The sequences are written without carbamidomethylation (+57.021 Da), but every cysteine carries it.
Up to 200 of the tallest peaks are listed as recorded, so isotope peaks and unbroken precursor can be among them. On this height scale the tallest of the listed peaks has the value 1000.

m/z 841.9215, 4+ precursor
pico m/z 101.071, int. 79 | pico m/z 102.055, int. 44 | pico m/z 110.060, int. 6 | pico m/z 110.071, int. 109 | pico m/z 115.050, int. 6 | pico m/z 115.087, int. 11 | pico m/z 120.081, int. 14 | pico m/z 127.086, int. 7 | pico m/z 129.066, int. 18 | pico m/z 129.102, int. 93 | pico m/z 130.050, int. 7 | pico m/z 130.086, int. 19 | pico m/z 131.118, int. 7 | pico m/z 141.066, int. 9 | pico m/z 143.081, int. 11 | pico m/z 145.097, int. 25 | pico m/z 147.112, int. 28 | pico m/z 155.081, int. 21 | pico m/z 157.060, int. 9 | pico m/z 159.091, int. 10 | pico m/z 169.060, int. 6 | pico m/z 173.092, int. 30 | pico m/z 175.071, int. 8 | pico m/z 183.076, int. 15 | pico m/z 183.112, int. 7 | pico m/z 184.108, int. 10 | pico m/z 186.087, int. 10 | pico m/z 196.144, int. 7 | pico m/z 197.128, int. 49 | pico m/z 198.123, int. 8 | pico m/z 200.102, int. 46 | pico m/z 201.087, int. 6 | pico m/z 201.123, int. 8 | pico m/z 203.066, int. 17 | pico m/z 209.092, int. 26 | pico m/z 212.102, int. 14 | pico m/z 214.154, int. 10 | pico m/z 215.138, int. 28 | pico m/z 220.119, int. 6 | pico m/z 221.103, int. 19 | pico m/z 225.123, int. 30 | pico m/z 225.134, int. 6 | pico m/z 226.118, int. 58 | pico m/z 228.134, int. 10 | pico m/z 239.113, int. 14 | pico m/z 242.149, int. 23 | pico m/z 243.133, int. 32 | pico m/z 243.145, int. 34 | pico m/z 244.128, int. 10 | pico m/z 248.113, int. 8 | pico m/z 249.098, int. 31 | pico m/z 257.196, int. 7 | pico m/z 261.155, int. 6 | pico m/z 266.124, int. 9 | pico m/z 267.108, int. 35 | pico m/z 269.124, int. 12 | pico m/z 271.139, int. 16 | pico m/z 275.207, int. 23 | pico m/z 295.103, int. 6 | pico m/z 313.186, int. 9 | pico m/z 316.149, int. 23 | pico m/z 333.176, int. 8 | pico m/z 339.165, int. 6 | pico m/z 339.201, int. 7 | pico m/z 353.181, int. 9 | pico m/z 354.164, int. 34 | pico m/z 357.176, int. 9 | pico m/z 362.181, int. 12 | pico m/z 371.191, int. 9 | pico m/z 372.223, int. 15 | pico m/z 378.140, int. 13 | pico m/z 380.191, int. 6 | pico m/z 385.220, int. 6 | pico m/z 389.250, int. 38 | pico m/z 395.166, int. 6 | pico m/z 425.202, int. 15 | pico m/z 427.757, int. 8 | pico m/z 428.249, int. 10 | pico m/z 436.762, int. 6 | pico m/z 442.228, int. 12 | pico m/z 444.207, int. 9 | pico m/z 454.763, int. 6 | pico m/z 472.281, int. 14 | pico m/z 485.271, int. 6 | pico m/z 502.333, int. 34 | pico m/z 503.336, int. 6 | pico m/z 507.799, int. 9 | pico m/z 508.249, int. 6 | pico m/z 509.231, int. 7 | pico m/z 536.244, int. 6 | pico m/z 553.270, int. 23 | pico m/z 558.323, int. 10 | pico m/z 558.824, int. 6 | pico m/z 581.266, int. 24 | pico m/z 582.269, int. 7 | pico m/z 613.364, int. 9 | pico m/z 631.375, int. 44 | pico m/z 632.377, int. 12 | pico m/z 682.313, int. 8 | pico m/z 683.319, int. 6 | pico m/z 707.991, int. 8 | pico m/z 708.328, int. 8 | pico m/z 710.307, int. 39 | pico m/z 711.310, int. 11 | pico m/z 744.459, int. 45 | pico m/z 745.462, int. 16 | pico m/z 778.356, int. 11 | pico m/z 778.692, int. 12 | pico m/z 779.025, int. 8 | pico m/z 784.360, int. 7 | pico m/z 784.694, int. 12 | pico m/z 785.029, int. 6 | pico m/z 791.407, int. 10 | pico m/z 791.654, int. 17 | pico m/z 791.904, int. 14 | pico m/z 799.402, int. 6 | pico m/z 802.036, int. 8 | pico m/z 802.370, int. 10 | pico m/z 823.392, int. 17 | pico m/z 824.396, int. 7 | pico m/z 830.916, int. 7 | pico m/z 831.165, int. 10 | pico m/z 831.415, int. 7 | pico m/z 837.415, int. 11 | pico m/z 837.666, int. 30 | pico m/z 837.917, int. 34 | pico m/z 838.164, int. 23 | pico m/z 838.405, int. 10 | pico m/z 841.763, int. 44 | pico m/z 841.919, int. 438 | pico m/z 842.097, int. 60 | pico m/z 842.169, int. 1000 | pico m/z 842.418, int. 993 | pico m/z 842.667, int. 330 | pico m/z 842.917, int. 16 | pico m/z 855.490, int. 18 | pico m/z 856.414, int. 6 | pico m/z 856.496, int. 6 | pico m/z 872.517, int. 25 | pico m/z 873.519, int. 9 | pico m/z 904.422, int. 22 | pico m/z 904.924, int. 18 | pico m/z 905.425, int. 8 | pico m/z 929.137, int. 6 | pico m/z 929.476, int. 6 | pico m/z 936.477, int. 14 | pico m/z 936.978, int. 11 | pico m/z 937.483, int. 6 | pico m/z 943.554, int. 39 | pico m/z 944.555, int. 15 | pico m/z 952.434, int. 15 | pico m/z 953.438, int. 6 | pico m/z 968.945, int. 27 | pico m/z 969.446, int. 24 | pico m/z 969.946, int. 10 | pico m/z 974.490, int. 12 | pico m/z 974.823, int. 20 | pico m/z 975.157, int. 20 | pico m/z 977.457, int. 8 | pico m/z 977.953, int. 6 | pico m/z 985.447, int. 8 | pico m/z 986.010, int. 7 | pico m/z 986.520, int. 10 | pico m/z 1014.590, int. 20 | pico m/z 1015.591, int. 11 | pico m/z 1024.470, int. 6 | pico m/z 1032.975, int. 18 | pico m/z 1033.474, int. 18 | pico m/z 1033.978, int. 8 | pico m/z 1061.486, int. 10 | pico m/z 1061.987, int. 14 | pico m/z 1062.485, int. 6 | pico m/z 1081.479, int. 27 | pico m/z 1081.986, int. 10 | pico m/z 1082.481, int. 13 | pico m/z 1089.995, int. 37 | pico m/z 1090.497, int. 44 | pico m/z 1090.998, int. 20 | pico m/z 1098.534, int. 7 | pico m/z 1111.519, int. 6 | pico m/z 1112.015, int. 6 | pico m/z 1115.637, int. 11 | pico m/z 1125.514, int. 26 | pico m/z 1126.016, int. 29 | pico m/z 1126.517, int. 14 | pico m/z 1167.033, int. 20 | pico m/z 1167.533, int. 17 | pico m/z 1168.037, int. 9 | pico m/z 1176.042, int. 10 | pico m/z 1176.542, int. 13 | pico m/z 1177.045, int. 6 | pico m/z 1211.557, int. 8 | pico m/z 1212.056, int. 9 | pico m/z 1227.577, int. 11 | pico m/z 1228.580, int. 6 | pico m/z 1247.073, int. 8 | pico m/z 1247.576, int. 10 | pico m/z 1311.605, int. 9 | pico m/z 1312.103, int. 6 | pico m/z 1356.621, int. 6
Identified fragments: 842.169 = precursor(4+) iso1, 842.418 = precursor(4+) iso2, 841.919 = precursor(4+), 842.667 = precursor(4+) iso3, 110.071 = Imm-H, 129.102 = y1-18, 101.071 = Imm-Q, 226.118 = internal ATA-18, 200.102 = internal AQ, 744.459 = y6, 631.375 = y5, 102.055 = Imm-E, 1090.497 = b19(2+) iso1, 710.307 = b6, 943.554 = y8, 389.250 = y3, 1089.995 = b19(2+), 267.108 = internal HE, 243.145 = internal NK, 502.333 = y4, 837.917 = precursor-17(4+) iso1, 243.133 = internal EL, 249.098 = internal HE-18, 837.666 = precursor-17(4+), 225.123 = internal EL-18, 173.092 = internal AT, 1126.016 = b20(2+) iso1, 215.138 = internal EL-28, 147.112 = y1, 1081.479 = b9, 968.945 = b16(2+), 1125.514 = b20(2+), 872.517 = y7, 145.097 = internal AT-28, 969.446 = b16(2+) iso1, 581.266 = b5, 275.207 = y2, 242.149 = internal IQ, 553.270 = a5, 316.149 = b3, 838.164 = precursor-17(4+) iso2, 904.422 = b15(2+), 155.081 = internal AT-18, 975.157 = y26(3+) iso2, 1167.033 = b21-18(2+), 974.823 = y26(3+) iso1, 1090.998 = b19(2+) iso2, 1014.590 = y9, 130.086 = y1-17, 129.066 = internal GA, 1033.474 = b17(2+) iso1, 904.924 = b15(2+) iso1, 1032.975 = b17(2+), 855.490 = y7-17, 791.654 = y28(4+) iso1, 1167.533 = b21-18(2+) iso1, 203.066 = b2, 823.392 = b7, 745.462 = y6 iso1, 271.139 = internal AAQ, 944.555 = y8 iso1, 952.434 = b8, 372.223 = y3-17, 791.904 = y28(4+) iso2, 472.281 = y8(2+), 239.113 = internal HE-28, 1061.987 = b18(2+) iso1, 1126.517 = b20(2+) iso2, 1082.481 = b9 iso1, 1176.542 = b21(2+) iso1, 784.694 = b21(3+) iso1, 974.490 = y26(3+), 632.377 = y5 iso1, 442.228 = internal AQIE, 362.181 = internal HEL-18, 711.310 = b6 iso1, 1015.591 = y9 iso1, 143.081 = internal AA, 1115.637 = y10, 115.087 = internal AA-28, 837.415 = precursor-18(4+), 244.128 = internal ATA, 228.134 = internal LN, 969.946 = b16(2+) iso2, 838.405 = b14-17(2+), 186.087 = internal QG, 1061.486 = b18(2+), 214.154 = internal IQ-28, 428.249 = y7-17(2+), 791.407 = y28(4+), 1247.576 = b23(2+) iso1, 1176.042 = b21(2+), 558.323 = y10(2+), 873.519 = y7 iso1, 1212.056 = b22(2+) iso1, 613.364 = y5-18, 371.191 = internal QIE, 507.799 = y9(2+), 1168.037 = b21-18(2+) iso2, 444.207 = b4, 353.181 = internal QIE-18, 266.124 = internal QH, 313.186 = internal AQI, 357.176 = internal DIQ, 427.757 = y7-18(2+), 905.425 = b15(2+) iso2, 175.071 = a2, 707.991 = b18(3+), 1033.978 = b17(2+) iso2, 1211.557 = b22(2+), 708.328 = b18(3+) iso1, 1247.073 = b23(2+), 682.313 = a6, 784.360 = b21(3+), 824.396 = b7 iso1, 582.269 = b5 iso1, 257.196 = y2-18, 509.231 = internal HELE, 395.166 = internal QHE, 385.220 = internal DRL, 856.496 = y7-17 iso1, 953.438 = b8 iso1, 1062.485 = b18(2+) iso2, 683.319 = a6 iso1, 508.249 = internal IQHE, 785.029 = b21(3+) iso2, 115.050 = internal GG, 558.824 = y10(2+) iso1, 436.762 = y7(2+), 1177.045 = b21(2+) iso2, 503.336 = y4 iso1, 485.271 = internal EINK, 380.191 = internal HEL, 1024.470 = b17-17(2+)
Peptide candidates:
#1 SDIQHELEELNDRLDEQGGATAAQIEINKK (firm, 99%)
Chemical formula: C140H230N42O54
Precursor error: +0.8 ppm
Explained intensity: 88%
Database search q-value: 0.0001
Order not shown by the fragments: S1-D2, L10-D15

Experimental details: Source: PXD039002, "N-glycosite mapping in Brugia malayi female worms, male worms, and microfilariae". Source organism: Brugia malayi. Sample conditions: material: whole worms; time: adult male; treatment: PNGase F deglycosylation in 18O water; extract: total tryptic peptides (no enrichment). Peptides were generated by digestion with trypsin. Data were collected on Q Exactive.